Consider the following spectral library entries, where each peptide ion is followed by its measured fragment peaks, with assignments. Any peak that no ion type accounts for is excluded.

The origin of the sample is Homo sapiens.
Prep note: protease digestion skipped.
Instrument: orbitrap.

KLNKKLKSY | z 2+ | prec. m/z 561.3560
84.081=91% [immonium K-NH3],
86.097=8% [immonium L/I],
101.108=8% [a(1)],
136.076=7% [immonium Y],
182.081=15% [y(1)],
242.186=20% [b(2)],
269.114=36% [y(2)],
339.206=5% [b(3)-NH3],
397.210=11% [y(3)],
418.788=9% [b(7)-NH3^2],
440.763=8% [y(7)^2],
484.322=25% [b(4)],
497.312=8% [y(8)^2],
510.290=6% [y(4)],
552.352=16% [precursor-H2O^2],
612.417=16% [b(5)],
638.386=6% [y(5)],
707.496=7% [b(6)-H2O],
708.488=6% [b(6)-NH3],
725.502=20% [b(6)],
766.479=13% [y(6)],
853.589=100% [b(7)],
880.532=45% [y(7)],
940.630=34% [b(8)],
993.609=22% [y(8)]
Probability correct: 99%

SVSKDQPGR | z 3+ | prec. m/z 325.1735
70.063=20% [immonium P],
72.082=21% [immonium V],
84.045=13% [immonium Q-NH3],
84.082=17% [immonium K-NH3],
101.072=3% [immonium Q],
112.087=3% [immonium R-NH3],
127.087=3% [PG-CO internal],
155.082=4% [PG internal],
159.113=100% [a(2)],
165.100=4% [y(3)^2],
175.120=13% [y(1)],
187.108=10% [b(2)],
198.124=5% [SK-H2O internal],
216.135=13% [SK internal],
232.141=4% [y(2)],
312.164=6% [y(3)-NH3],
329.193=28% [y(3)],
342.177=3% [y(6)-NH3^2],
385.204=2% [b(4)-NH3],
385.694=2% [y(7)-NH3^2],
439.239=4% [y(4)-H2O],
440.226=9% [y(4)-NH3],
457.252=25% [y(4)],
555.250=5% [y(5)-NH3],
572.277=58% [y(5)],
700.372=13% [y(6)],
787.405=48% [y(7)]
Probability correct: 99%

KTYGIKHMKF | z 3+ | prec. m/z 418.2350
101.108=5% [a(1)],
104.054=6% [immonium M],
110.072=19% [immonium H],
120.081=100% [immonium F],
136.076=22% [immonium Y],
166.087=34% [y(1)],
213.124=7% [b(2)-NH3],
237.124=58% [TY-CO internal],
260.144=14% [MK internal],
265.120=10% [TY internal],
269.107=25% [HM internal],
294.182=24% [y(2)],
322.141=14% [TYG internal],
397.204=24% [KHM internal],
425.224=13% [y(3)],
433.208=10% [b(4)-NH3],
525.297=6% [KHMK internal],
546.295=3% [b(5)-NH3],
562.282=50% [y(4)],
690.376=10% [y(5)],
691.411=4% [b(6)],
860.486=46% [y(7)],
959.526=31% [b(8)],
1006.518=3% [y(8)-NH3],
1023.550=21% [y(8)],
1070.584=7% [b(9)-NH3],
1106.599=15% [y(9)-H2O],
1124.592=45% [y(9)]
Probability correct: 99%

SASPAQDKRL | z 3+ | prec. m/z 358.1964
84.045=7% [immonium Q-NH3],
84.082=9% [immonium K-NH3],
86.097=9% [immonium L/I],
101.071=4% [immonium Q],
131.082=77% [a(2)],
141.102=15% [PA-CO internal],
157.097=17% [SP-CO internal],
159.076=36% [b(2)],
167.081=3% [SP-H2O internal],
169.098=10% [PA internal],
185.092=12% [SP internal],
238.118=5% [ASP-H2O internal],
256.130=4% [ASP internal],
288.203=3% [y(2)],
321.192=3% [y(5)-H2O^2],
321.683=5% [y(5)-NH3^2],
405.727=3% [y(7)-NH3^2],
412.183=6% [PAQD internal],
416.299=31% [y(3)],
531.326=13% [y(4)],
642.353=3% [y(5)-NH3],
659.383=29% [y(5)],
713.394=3% [y(6)-NH3],
730.420=59% [y(6)],
827.473=100% [y(7)],
896.495=6% [y(8)-H2O],
914.505=45% [y(8)],
967.524=2% [y(9)-H2O]
Probability correct: 99%